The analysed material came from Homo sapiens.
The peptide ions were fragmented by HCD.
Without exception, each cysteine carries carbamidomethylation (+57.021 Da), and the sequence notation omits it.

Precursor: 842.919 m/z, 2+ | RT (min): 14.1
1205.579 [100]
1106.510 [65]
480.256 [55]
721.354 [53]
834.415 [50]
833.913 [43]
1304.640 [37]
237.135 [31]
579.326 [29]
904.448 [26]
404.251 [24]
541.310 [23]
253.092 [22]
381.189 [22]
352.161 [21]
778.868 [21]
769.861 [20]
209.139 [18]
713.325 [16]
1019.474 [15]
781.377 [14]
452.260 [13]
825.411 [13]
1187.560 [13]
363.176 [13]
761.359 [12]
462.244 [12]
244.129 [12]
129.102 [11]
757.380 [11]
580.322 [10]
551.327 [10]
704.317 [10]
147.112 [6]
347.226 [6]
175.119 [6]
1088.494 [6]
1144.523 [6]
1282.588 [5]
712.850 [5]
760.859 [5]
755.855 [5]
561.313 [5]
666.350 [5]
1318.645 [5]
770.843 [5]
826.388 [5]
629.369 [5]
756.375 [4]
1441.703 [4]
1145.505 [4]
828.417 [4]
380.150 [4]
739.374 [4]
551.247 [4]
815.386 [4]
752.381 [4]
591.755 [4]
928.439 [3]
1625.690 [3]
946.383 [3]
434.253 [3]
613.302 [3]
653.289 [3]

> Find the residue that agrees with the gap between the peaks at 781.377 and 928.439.
The step is 147.062; phenylalanine (F) has residue mass 147.068 and matches it.

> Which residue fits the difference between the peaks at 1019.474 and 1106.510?
The spacing of 87.036 matches serine (S), whose residue mass is 87.032.

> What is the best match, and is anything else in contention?
KDHVVSDFSEHGSLK - high

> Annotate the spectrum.
129.102 y1-H2O | 147.112 y1 | 209.139 internal-HV-CO | 237.135 internal-HV | 244.129 b2 | 253.092 internal-DH | 347.226 y3 | 352.161 internal-DHV | 363.176 b3-H2O | 381.189 b3 | 404.251 y4 | 452.260 a4 | 462.244 b4-H2O | 480.256 b4 | 541.310 y5 | 551.327 a5 | 561.313 b5-H2O | 579.326 b5 | 666.350 b6 | 704.317 b13-H2O^2 | 712.850 y13-NH3^2 | 713.325 b13^2 | 721.354 y13^2 | 739.374 y7-H2O | 757.380 y7 | 760.859 b14-H2O^2 | 761.359 b14-NH3^2 | 769.861 b14^2 | 778.868 y14^2 | 781.377 b7 | 833.913 precursor-H2O^2 | 834.415 precursor-NH3^2 | 904.448 y8 | 928.439 b8 | 1019.474 y9 | 1088.494 y10-H2O | 1106.510 y10 | 1144.523 b10 | 1187.560 y11-H2O | 1205.579 y11 | 1304.640 y12 | 1441.703 y13

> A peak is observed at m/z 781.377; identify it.
m/z 781.377 is b7: the first 7 residues (KDHVVSD), charge 1+.

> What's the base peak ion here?
Peak at m/z 1205.579, assigned y11: the last 11 residues (VSDFSEHGSLK), charge 1+.

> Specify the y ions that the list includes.
y1, y3, y4, y5, y7, y8, y9, y10, y11, y12, y13 and y14.

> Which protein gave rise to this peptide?
Delta-1-pyrroline-5-carboxylate synthase (ALDH18A1, P54886), residues 767 to 781.